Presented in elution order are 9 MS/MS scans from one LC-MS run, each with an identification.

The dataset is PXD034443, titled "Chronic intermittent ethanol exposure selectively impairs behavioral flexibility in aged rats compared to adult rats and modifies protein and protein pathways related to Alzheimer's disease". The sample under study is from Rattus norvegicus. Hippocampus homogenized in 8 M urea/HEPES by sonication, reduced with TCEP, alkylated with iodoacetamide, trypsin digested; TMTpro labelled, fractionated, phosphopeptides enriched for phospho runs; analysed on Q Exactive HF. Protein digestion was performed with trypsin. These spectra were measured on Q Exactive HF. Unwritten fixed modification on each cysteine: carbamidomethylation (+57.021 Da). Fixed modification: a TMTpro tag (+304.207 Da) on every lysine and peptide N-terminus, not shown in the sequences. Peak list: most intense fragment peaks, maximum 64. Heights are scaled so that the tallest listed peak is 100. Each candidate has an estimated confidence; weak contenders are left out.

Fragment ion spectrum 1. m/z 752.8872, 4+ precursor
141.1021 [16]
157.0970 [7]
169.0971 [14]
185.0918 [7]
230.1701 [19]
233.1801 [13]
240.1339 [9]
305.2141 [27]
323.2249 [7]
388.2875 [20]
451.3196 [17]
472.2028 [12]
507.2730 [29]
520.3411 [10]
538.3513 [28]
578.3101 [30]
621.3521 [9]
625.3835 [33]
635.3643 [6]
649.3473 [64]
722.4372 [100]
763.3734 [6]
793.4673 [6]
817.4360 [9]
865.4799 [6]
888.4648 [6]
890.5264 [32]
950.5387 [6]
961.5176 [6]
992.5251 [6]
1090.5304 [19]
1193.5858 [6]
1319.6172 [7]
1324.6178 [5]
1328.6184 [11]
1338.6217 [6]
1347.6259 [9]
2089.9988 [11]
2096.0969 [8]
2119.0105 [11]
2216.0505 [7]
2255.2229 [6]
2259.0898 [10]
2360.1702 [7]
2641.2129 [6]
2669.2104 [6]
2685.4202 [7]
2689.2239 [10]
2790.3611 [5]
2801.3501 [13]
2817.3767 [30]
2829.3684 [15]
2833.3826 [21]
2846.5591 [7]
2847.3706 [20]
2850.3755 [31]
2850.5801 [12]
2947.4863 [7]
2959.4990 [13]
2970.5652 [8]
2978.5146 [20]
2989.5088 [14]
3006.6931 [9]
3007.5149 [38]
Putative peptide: SDAAPAASDSKPSSAEPAPSSK plus a calcium ion in place of two protons (+37.947 Da), site not determined (0.90)
Protein match: Brain abundant, membrane attached signal protein 1 (Basp1, A0ABK0LPS0)
Labelled peaks:
| m/z | ion |
|---|---|
| 451.3196 | y1 |
| 538.3513 | y2 |
| 625.3835 | y3 |
| 722.4372 | y4 |
| 793.4673 | y5 |
| 890.5264 | y6 |
| 2360.1702 | y18 |
| 507.2730 | b2 |
| 578.3101 | b3 |
| 649.3473 | b4 |
| 817.4360 | b6 |
| 2119.0105 | b16 |
| 2216.0505 | b17 |
| 520.3411 | y2-H2O |
| 621.3521 | a4 |
| 240.1339 | AAP internal |
| 472.2028 | PSSAE internal |
| 305.2141 | whole tag |

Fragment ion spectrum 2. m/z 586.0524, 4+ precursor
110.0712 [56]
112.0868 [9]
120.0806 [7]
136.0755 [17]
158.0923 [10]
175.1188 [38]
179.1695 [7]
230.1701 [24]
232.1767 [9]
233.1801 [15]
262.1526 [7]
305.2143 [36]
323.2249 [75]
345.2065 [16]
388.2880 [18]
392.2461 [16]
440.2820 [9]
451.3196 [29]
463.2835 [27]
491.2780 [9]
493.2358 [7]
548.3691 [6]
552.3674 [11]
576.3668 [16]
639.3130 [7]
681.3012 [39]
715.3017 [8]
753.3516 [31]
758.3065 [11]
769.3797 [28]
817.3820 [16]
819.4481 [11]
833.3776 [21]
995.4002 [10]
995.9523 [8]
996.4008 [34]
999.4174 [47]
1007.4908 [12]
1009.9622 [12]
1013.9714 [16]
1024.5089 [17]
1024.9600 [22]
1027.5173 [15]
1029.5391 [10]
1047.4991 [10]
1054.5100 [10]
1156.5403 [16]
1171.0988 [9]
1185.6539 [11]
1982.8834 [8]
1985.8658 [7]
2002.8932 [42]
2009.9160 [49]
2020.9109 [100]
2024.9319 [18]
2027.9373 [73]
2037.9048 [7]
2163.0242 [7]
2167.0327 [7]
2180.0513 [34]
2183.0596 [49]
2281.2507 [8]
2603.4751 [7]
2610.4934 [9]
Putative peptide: SALQDEADKPYSSGSR + a sodium ion in place of a proton (+21.982 Da) (site open) (0.90)
Protein match: Protein piccolo (Pclo, Q9JKS6)
Labelled peaks:
| m/z | ion |
|---|---|
| 175.1188 | y1 |
| 262.1526 | y2 |
| 493.2358 | y5 |
| 753.3516 | y7 |
| 1185.6539 | y8 |
| 392.2461 | b1 |
| 463.2835 | b2 |
| 576.3668 | b3 |
| 819.4481 | b5 |
| 1156.5403 | b8 |
| 158.0923 | y1-NH3 |
| 548.3691 | a3 |
| 1171.0988 | precursor(2+) |
| 112.0868 | R-NH3 immonium |
| 136.0755 | Y immonium |
| 305.2143 | whole tag |

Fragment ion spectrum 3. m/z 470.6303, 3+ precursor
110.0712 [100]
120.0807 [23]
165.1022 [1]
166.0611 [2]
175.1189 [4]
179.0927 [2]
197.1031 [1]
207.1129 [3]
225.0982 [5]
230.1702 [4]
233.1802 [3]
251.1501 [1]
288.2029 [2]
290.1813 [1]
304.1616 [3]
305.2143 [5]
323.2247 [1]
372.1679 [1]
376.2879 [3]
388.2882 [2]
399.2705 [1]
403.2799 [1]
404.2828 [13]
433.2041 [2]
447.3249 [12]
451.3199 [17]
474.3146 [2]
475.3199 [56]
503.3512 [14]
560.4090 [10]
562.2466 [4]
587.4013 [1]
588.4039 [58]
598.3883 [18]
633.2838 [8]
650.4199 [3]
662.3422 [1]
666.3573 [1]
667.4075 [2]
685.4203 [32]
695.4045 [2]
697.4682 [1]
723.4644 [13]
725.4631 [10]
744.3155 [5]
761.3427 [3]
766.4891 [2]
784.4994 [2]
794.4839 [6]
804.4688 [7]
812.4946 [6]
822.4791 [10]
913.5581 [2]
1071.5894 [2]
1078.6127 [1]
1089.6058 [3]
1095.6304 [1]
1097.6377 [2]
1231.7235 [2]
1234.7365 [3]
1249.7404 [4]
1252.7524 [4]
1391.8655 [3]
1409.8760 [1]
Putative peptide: GLIHSFK (0.99)
Monoisotopic mass: 1408.8688 Da; Matched intensity: 74%; Protein match: Dmx-like 2 (Dmxl2, F1M3W5)
Labelled peaks:
| m/z | ion |
|---|---|
| 451.3199 | y1 |
| 598.3883 | y2 |
| 685.4203 | y3 |
| 822.4791 | y4 |
| 475.3199 | b2 |
| 588.4039 | b3 |
| 725.4631 | b4 |
| 812.4946 | b5 |
| 667.4075 | y3-H2O |
| 804.4688 | y4-H2O |
| 794.4839 | b5-H2O |
| 447.3249 | a2 |
| 560.4090 | a3 |
| 697.4682 | a4 |
| 784.4994 | a5 |
| 1409.8760 | precursor |
| 197.1031 | HS-CO internal |
| 225.0982 | HS internal |
| 251.1501 | IH internal |
| 372.1679 | HSF internal |
| 110.0712 | H immonium |
| 120.0807 | F immonium |
| 305.2143 | whole tag |

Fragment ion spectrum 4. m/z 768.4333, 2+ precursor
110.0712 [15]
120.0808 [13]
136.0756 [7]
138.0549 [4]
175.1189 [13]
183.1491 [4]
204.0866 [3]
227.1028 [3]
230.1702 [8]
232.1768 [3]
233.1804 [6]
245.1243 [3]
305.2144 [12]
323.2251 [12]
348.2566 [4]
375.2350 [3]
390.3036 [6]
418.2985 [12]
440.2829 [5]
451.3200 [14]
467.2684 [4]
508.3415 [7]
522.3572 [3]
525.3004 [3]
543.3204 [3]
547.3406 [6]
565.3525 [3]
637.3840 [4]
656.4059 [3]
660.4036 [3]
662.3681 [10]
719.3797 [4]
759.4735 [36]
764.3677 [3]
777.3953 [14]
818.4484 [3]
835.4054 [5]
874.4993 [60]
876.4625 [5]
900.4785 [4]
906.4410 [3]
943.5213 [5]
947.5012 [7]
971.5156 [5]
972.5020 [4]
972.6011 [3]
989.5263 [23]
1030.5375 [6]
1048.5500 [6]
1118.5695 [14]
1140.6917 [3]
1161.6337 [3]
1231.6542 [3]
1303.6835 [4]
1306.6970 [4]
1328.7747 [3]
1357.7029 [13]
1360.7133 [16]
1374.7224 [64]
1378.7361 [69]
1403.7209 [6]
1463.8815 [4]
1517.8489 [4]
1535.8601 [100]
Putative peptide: IEN[Deamidated]DVATILSR (0.99)
Monoisotopic mass: 1534.8527 Da; Matched intensity: 50%; Protein match: Actin-binding protein WASF1 (Wasf1, Q5BJU7)
Labelled peaks:
| m/z | ion |
|---|---|
| 175.1189 | y1 |
| 375.2350 | y3 |
| 660.4036 | y6 |
| 759.4735 | y7 |
| 874.4993 | y8 |
| 989.5263 | y9 |
| 1118.5695 | y10 |
| 418.2985 | b1 |
| 547.3406 | b2 |
| 662.3681 | b3 |
| 777.3953 | b4 |
| 876.4625 | b5 |
| 947.5012 | b6 |
| 1048.5500 | b7 |
| 1161.6337 | b8 |
| 245.1243 | y2-NH3 |
| 971.5156 | y9-H2O |
| 972.5020 | y9-NH3 |
| 1030.5375 | b7-H2O |
| 390.3036 | a1 |
| 1535.8601 | precursor |
| 305.2144 | whole tag |

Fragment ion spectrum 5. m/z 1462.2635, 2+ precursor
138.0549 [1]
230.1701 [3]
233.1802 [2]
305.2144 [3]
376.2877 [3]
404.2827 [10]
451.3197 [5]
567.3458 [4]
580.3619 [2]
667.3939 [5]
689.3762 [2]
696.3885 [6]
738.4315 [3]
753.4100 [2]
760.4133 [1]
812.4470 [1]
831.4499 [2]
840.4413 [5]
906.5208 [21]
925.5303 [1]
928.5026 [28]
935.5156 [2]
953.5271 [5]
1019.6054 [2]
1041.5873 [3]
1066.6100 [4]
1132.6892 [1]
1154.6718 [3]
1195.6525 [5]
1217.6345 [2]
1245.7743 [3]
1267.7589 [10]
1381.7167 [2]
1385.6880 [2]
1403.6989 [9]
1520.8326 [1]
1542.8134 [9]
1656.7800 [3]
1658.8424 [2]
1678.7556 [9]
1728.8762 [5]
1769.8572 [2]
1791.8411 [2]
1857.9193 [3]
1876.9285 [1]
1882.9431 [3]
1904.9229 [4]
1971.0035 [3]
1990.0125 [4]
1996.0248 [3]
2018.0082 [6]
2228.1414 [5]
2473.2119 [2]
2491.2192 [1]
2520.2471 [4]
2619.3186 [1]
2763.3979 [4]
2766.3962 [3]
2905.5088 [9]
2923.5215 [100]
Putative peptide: VYEGSILEADCDILIPAASEK + a sodium ion in place of a proton (+21.982 Da) (site open) (0.90)
Protein match: Glutamate dehydrogenase 1, mitochondrial (Glud1, P10860)
Labelled peaks:
| m/z | ion |
|---|---|
| 451.3197 | y1 |
| 580.3619 | y2 |
| 667.3939 | y3 |
| 738.4315 | y4 |
| 906.5208 | y6 |
| 1019.6054 | y7 |
| 1132.6892 | y8 |
| 1245.7743 | y9 |
| 1542.8134 | y11 |
| 1728.8762 | y13 |
| 1857.9193 | y14 |
| 1971.0035 | y15 |
| 2228.1414 | y18 |
| 2520.2471 | y20 |
| 404.2827 | b1 |
| 567.3458 | b2 |
| 696.3885 | b3 |
| 753.4100 | b4 |
| 840.4413 | b5 |
| 953.5271 | b6 |
| 1066.6100 | b7 |
| 1195.6525 | b8 |
| 1381.7167 | b10 |
| 1678.7556 | b12 |
| 1791.8411 | b13 |
| 1904.9229 | b14 |
| 2018.0082 | b15 |
| 2473.2119 | b20 |
| 935.5156 | b6-H2O |
| 376.2877 | a1 |
| 812.4470 | a5 |
| 925.5303 | a6 |
| 1876.9285 | a14 |
| 1990.0125 | a15 |
| 2923.5215 | precursor |
| 305.2144 | whole tag |

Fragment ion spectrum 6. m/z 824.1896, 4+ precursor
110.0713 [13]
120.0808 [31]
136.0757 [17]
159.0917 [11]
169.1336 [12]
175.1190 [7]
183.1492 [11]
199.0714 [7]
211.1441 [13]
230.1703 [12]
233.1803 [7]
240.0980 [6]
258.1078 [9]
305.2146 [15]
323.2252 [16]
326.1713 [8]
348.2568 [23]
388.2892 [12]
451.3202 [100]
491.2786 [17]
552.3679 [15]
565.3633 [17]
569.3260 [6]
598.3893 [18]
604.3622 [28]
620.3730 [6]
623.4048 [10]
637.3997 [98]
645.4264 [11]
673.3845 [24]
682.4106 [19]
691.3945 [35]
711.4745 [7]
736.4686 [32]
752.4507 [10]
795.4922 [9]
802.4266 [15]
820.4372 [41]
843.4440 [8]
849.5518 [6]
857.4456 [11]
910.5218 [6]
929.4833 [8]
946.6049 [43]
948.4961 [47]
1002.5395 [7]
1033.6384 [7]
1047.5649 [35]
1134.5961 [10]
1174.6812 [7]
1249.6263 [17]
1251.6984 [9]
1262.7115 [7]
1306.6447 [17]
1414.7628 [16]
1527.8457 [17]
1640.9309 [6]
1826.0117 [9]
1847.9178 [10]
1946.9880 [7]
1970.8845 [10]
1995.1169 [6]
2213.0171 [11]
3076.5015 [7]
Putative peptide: ADLSEQVSN[Deamidated]GPVESVTLDNSPLVWK (0.99)
Monoisotopic mass: 3292.7324 Da; Matched intensity: 62%
Labelled peaks:
| m/z | ion |
|---|---|
| 451.3202 | y1 |
| 637.3997 | y2 |
| 736.4686 | y3 |
| 849.5518 | y4 |
| 946.6049 | y5 |
| 1033.6384 | y6 |
| 1262.7115 | y8 |
| 491.2786 | b2 |
| 604.3622 | b3 |
| 691.3945 | b4 |
| 820.4372 | b5 |
| 948.4961 | b6 |
| 1047.5649 | b7 |
| 1134.5961 | b8 |
| 1249.6263 | b9 |
| 1306.6447 | b10 |
| 620.3730 | y2-NH3 |
| 673.3845 | b4-H2O |
| 802.4266 | b5-H2O |
| 348.2568 | a1 |
| 183.1492 | PL-CO internal |
| 211.1441 | PL internal |
| 240.0980 | EQ-H2O internal |
| 258.1078 | EQ internal |
| 326.1713 | PVE internal |
| 159.0917 | W immonium |
| 305.2146 | whole tag |

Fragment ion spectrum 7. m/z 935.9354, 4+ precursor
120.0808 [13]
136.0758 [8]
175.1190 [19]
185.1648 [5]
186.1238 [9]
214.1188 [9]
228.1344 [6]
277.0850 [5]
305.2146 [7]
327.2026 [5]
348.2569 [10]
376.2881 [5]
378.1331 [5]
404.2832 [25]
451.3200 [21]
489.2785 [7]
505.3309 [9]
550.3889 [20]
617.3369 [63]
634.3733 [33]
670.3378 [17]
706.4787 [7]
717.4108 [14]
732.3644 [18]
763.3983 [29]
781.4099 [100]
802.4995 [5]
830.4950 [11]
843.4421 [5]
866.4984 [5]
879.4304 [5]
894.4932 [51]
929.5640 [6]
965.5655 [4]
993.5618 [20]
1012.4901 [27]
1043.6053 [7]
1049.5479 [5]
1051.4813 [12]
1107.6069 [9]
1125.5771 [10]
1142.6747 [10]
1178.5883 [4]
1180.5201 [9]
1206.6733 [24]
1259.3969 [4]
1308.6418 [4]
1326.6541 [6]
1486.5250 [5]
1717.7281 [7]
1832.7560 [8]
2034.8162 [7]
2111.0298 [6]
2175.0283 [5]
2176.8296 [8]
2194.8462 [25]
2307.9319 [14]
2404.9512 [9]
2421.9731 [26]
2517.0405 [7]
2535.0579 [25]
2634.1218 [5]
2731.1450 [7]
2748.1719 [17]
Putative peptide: VTEM[Oxidation]LVNVLNICSDDELGSEEDGFDGATAAAR with a sodium ion in place of a proton (+21.982 Da); the site is not settled (0.90)
Protein match: Protein phosphatase 3 catalytic subunit alpha (Ppp3ca, P63329)
Labelled peaks:
| m/z | ion |
|---|---|
| 175.1190 | y1 |
| 489.2785 | y5 |
| 617.3369 | y7 |
| 732.3644 | y8 |
| 879.4304 | y9 |
| 1051.4813 | y11 |
| 1180.5201 | y12 |
| 1717.7281 | y17 |
| 1832.7560 | y18 |
| 2034.8162 | y20 |
| 2194.8462 | y21 |
| 2307.9319 | y22 |
| 2421.9731 | y23 |
| 2535.0579 | y24 |
| 2634.1218 | y25 |
| 2748.1719 | y26 |
| 404.2832 | b1 |
| 505.3309 | b2 |
| 634.3733 | b3 |
| 781.4099 | b4 |
| 894.4932 | b5 |
| 993.5618 | b6 |
| 1107.6069 | b7 |
| 1206.6733 | b8 |
| 2175.0283 | b16 |
| 2176.8296 | y21-H2O |
| 2404.9512 | y23-NH3 |
| 2517.0405 | y24-H2O |
| 2731.1450 | y26-NH3 |
| 717.4108 | b4-CH4SO |
| 763.3983 | b4-H2O |
| 830.4950 | b5-CH4SO |
| 929.5640 | b6-CH4SO |
| 1043.6053 | b7-CH4SO |
| 1142.6747 | b8-CH4SO |
| 2111.0298 | b16-CH4SO |
| 376.2881 | a1 |
| 866.4984 | a5 |
| 965.5655 | a6 |
| 186.1238 | VN-CO internal |
| 214.1188 | VN internal |
| 228.1344 | LN internal |
| 277.0850 | EM[Oxidation] internal |
| 327.2026 | LVN internal |
| 378.1331 | TEM[Oxidation] internal |
| 120.0808 | F immonium |
| 305.2146 | whole tag |

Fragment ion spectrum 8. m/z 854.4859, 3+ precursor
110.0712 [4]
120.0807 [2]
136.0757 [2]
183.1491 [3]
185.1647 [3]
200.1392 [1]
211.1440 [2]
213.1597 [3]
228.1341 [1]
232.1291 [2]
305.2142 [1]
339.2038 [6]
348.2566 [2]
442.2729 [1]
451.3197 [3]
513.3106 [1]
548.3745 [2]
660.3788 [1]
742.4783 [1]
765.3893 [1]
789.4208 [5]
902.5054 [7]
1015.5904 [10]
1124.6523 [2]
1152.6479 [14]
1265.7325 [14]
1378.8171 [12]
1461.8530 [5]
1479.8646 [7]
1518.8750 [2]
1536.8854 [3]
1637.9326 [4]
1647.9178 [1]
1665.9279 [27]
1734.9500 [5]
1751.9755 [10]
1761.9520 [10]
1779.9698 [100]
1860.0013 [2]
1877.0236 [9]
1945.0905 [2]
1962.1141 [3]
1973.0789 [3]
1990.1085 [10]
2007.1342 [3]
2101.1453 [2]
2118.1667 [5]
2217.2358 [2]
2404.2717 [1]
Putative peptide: HAFEIIHLLTGENPLQVLVN (0.99)
Monoisotopic mass: 2560.4338 Da; Matched intensity: 93%; Protein match: Small ribosomal subunit protein uS7 (Rps5, P24050)
Labelled peaks:
| m/z | ion |
|---|---|
| 232.1291 | y2 |
| 442.2729 | b1 |
| 513.3106 | b2 |
| 660.3788 | b3 |
| 789.4208 | b4 |
| 902.5054 | b5 |
| 1015.5904 | b6 |
| 1152.6479 | b7 |
| 1265.7325 | b8 |
| 1378.8171 | b9 |
| 1479.8646 | b10 |
| 1536.8854 | b11 |
| 1665.9279 | b12 |
| 1779.9698 | b13 |
| 1877.0236 | b14 |
| 1990.1085 | b15 |
| 2118.1667 | b16 |
| 2217.2358 | b17 |
| 1461.8530 | b10-H2O |
| 1518.8750 | b11-H2O |
| 1647.9178 | b12-H2O |
| 1761.9520 | b13-H2O |
| 1860.0013 | b14-NH3 |
| 1973.0789 | b15-NH3 |
| 2101.1453 | b16-NH3 |
| 1124.6523 | a7 |
| 1637.9326 | a12 |
| 1751.9755 | a13 |
| 1962.1141 | a15 |
| 183.1491 | PL-CO internal |
| 185.1647 | VL-CO internal |
| 200.1392 | QV-CO internal |
| 211.1440 | PL internal |
| 213.1597 | VL internal |
| 228.1341 | QV internal |
| 339.2038 | PLQ internal |
| 110.0712 | H immonium |
| 120.0807 | F immonium |
| 305.2142 | whole tag |

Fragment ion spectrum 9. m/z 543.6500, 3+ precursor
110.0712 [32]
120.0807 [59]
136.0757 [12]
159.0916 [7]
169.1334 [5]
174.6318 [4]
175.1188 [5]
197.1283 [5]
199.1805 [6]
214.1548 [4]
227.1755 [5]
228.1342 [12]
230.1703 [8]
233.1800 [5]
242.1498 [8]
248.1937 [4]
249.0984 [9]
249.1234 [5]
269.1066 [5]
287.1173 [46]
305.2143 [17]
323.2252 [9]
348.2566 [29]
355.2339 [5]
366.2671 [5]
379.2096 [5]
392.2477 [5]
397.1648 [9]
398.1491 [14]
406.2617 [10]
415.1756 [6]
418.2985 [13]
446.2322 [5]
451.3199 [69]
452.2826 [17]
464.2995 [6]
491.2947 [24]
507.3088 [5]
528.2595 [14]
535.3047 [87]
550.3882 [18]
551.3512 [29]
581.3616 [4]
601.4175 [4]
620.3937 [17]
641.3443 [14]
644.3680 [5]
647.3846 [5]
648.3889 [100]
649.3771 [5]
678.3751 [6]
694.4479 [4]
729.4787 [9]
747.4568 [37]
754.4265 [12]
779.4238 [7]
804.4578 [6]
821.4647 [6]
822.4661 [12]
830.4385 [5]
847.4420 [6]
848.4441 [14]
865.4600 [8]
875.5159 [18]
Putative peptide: TEIVQLLLQHM (0.99)
Monoisotopic mass: 1627.9292 Da; Matched intensity: 52%
Labelled peaks:
| m/z | ion |
|---|---|
| 287.1173 | y2 |
| 415.1756 | y3 |
| 528.2595 | y4 |
| 641.3443 | y5 |
| 754.4265 | y6 |
| 406.2617 | b1 |
| 535.3047 | b2 |
| 648.3889 | b3 |
| 747.4568 | b4 |
| 875.5159 | b5 |
| 269.1066 | y2-H2O |
| 397.1648 | y3-H2O |
| 398.1491 | y3-NH3 |
| 865.4600 | y7-NH3 |
| 507.3088 | a2 |
| 620.3937 | a3 |
| 199.1805 | LL-CO internal |
| 214.1548 | QL-CO internal |
| 227.1755 | LL internal |
| 228.1342 | VQ internal |
| 242.1498 | QL internal |
| 355.2339 | QLL internal |
| 379.2096 | LQH internal |
| 110.0712 | H immonium |
| 305.2143 | whole tag |